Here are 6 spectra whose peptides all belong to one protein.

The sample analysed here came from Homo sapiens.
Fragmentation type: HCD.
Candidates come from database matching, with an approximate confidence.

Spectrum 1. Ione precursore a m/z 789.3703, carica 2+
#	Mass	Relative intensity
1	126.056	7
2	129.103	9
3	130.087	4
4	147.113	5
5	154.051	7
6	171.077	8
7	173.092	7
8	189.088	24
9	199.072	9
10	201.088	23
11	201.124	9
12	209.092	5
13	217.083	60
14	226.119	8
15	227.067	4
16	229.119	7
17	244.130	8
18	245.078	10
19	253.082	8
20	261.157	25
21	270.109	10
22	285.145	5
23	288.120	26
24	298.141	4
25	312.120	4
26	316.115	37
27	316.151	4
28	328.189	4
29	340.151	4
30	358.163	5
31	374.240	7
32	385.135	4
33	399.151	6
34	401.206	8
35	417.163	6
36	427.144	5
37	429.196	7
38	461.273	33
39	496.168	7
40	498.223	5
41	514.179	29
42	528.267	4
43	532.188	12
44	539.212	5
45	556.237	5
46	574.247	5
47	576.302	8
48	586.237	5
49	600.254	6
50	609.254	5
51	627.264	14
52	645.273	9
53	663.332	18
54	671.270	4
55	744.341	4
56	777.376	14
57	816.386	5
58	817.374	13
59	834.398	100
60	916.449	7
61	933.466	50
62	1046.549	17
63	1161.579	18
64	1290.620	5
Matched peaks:
834.398: y8
217.083: b2
933.466: y9
316.115: int AED
461.273: y4
514.179: b5-H2O
288.120: b3
261.157: y2
189.088: a2
201.088: int EA
1161.579: y11
663.332: y6
1046.549: y10
777.376: y7
627.264: b6-H2O
817.374: y8-NH3
532.188: b5
270.109: b3-H2O
245.078: int ED
199.072: b2-H2O
201.124: int SL
129.103: y1-H2O
645.273: b6
244.130: y2-NH3
576.302: y5
173.092: int EA-CO
429.196: int AEDL
374.240: y3
229.119: int DL
399.151: b4-H2O
417.163: b4
1290.620: y12
147.113: y1
358.163: int EDL
816.386: y8-H2O
328.189: int DLV
340.151: int EDL-H2O
316.151: int DSL
227.067: int ED-H2O
298.141: int DSL-H2O
130.087: y1-NH3
744.341: b7
Suggested sequence: SEAEDLVGNSDSLNK, secure

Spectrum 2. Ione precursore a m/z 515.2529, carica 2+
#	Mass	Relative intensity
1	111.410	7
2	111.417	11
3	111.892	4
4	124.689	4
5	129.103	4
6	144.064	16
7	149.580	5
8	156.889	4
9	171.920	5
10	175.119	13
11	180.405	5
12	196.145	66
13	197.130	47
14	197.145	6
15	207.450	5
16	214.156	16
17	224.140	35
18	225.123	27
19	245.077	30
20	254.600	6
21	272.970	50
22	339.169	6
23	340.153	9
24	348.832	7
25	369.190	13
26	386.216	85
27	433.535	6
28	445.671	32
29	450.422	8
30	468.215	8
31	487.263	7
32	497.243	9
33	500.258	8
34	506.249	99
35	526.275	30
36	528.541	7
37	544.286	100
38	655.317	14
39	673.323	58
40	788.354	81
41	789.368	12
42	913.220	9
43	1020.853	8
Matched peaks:
544.286: y5
506.249: parent-H2O 2+
386.216: y3
788.354: y7
673.323: y6
224.140: b2-H2O
526.275: y5-H2O
245.077: int DE
225.123: b2-NH3
214.156: a2
655.317: y6-H2O
369.190: y3-NH3
175.119: y1
340.153: b3-NH3
487.263: y4
339.169: b3-H2O
Suggested sequence: QLDEGTPNR, secure

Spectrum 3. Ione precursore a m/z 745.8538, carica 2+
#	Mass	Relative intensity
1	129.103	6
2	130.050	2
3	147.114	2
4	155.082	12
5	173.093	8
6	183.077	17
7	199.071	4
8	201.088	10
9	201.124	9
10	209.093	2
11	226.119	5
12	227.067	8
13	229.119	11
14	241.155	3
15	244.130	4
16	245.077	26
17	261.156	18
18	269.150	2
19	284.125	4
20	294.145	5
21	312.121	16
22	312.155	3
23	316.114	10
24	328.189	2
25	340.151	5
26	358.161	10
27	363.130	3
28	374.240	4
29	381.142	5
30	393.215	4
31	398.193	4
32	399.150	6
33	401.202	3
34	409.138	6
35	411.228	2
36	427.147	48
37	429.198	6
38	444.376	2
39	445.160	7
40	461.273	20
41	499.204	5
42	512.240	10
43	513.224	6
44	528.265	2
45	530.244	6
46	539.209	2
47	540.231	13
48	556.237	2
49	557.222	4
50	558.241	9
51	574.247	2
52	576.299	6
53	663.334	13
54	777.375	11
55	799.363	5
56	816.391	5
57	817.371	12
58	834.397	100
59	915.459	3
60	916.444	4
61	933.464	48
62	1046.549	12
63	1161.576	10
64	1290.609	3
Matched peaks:
834.397: y8
427.147: b4-H2O
933.464: y9
245.077: int ED
461.273: y4
261.156: y2
183.077: b2-H2O
312.121: b3-H2O
663.334: y6
540.231: b5-H2O
817.371: y8-NH3
1046.549: y10
777.375: y7
229.119: int DL
316.114: int AED
358.161: int EDL
1161.576: y11
201.088: b2
201.124: int SL
558.241: b5
173.093: a2
227.067: int ED-H2O
445.160: b4
429.198: int AEDL
530.244: a5
576.299: y5
129.103: y1-H2O
816.391: y8-H2O
340.151: int EDL-H2O
374.240: y3
244.130: y2-NH3
916.444: y9-NH3
1290.609: y12
915.459: y9-H2O
147.114: y1
328.189: int DLV
Suggested sequence: EAEDLVGNSDSLNK, secure

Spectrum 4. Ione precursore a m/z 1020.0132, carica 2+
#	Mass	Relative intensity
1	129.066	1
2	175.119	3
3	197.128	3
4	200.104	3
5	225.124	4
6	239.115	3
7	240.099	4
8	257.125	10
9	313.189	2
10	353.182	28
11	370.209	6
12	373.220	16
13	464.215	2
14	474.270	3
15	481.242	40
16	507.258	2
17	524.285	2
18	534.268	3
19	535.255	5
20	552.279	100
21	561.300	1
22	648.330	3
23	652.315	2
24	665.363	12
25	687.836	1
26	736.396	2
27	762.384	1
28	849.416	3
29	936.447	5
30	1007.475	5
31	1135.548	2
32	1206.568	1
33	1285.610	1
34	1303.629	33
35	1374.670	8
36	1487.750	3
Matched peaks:
552.279: b5
481.242: b4
1303.629: y13
353.182: b3
373.220: y3
665.363: b6
257.125: int QQ
1374.670: y14
370.209: int LQQ
1007.475: y10
936.447: y9
535.255: b5-NH3
225.124: b2
648.330: y6
197.128: a2
474.270: y4
175.119: y1
849.416: y8
534.268: b5-H2O
1487.750: y15
200.104: int QA
313.189: int QAL
464.215: b4-NH3
736.396: b7
1135.548: y11
652.315: y13 2+
524.285: a5
561.300: y5
687.836: y14 2+
1285.610: y13-H2O
1206.568: y12
762.384: y7
Suggested sequence: (pyro)-QLQQALAPAQASSNSSTPTR, secure

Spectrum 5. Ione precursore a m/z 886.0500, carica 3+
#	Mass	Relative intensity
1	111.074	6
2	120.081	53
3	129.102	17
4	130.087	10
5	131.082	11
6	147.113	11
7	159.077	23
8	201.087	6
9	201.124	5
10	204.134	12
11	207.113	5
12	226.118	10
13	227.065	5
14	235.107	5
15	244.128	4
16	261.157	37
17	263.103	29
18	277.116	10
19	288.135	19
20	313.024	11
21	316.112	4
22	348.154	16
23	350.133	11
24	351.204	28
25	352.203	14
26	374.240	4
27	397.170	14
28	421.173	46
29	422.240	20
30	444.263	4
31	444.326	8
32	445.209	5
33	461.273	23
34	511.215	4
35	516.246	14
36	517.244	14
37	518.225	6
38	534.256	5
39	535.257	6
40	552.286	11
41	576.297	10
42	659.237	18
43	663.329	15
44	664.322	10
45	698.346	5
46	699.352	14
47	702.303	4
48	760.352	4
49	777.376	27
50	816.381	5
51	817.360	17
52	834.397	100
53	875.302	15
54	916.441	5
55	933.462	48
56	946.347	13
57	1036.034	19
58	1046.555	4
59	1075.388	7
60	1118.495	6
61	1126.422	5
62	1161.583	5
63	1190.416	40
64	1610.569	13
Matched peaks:
834.397: y8
120.081: Imm-F
933.462: y9
421.173: b4
261.157: y2
263.103: int FD
777.376: y7
159.077: b2
461.273: y4
288.135: b3-H2O
659.237: int PPSDM(ox)D
129.102: y1-H2O
817.360: y8-NH3
663.329: y6
397.170: int DPPS
1610.569: b15
131.082: y2 2+
350.133: int SFD
147.113: y1
576.297: y5
130.087: y1-NH3
518.225: b5
201.087: int EA
1118.495: y21 2+
916.441: y9-NH3
207.113: int SF-CO
235.107: int SF
816.381: y8-H2O
201.124: int SL
1161.583: y11
702.303: b7
1046.555: y10
374.240: y3
244.128: y2-NH3
760.352: y7-NH3
316.112: int AED
Suggested sequence: ASFDPPSDM(ox)DSEAEDLVGNSDSLNK, secure

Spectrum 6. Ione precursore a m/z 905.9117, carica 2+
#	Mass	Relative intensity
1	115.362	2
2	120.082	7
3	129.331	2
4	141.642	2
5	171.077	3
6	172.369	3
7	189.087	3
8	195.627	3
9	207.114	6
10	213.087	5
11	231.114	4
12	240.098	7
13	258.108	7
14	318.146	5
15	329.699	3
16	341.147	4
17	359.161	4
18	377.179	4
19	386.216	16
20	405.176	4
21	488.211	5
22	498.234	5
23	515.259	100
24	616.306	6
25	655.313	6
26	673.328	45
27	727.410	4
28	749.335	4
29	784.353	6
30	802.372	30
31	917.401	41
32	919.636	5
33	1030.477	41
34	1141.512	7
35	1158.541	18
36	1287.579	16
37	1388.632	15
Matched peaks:
515.259: y4
673.328: y6
917.401: y8
1030.477: y9
802.372: y7
1158.541: y10
1287.579: y11
1388.632: y12
258.108: b3-H2O
1141.512: y10-NH3
120.082: Imm-F
784.353: y7-H2O
616.306: y5
655.313: y6-H2O
498.234: y4-NH3
405.176: b4-H2O
189.087: b2
171.077: b2-H2O
Suggested sequence: TSSFTEQLDEGTPNRE, secure

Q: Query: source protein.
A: Golgin subfamily A member 4 (GOLGA4, Q13439).